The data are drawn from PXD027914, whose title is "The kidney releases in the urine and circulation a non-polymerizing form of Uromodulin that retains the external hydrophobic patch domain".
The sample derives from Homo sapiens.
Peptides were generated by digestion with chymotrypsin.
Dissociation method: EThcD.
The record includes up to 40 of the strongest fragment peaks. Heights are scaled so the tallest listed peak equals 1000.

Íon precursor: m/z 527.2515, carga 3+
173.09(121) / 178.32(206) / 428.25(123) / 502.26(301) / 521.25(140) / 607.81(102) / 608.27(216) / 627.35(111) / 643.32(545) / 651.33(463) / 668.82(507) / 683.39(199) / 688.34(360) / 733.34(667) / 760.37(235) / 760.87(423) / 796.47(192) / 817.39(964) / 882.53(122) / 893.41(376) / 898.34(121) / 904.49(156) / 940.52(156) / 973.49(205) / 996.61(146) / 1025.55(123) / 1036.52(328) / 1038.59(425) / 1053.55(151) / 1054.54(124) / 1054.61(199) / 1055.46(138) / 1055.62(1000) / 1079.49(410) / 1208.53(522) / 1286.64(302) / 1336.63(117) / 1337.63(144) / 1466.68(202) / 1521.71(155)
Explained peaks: 502.26 = z4, 521.25 = p-H2O^3, 607.81 = y9^2, 608.27 = c5, 643.32 = z10^2, 651.33 = y10^2, 668.82 = c10^2, 688.34 = z5, 733.34 = c11^2, 817.39 = z6, 893.41 = c7, 973.49 = z7, 1079.49 = c8, 1208.53 = c9, 1286.64 = z10+H, 1336.63 = c10, 1337.63 = c10+i
Ranked matches:
#1 DYSPQREWEKEL, confident, 99%
Mods: none
Calculated mass: 1578.7314 Da
Precursor error: +0.8 ppm
Bonds covered: 9 of 11
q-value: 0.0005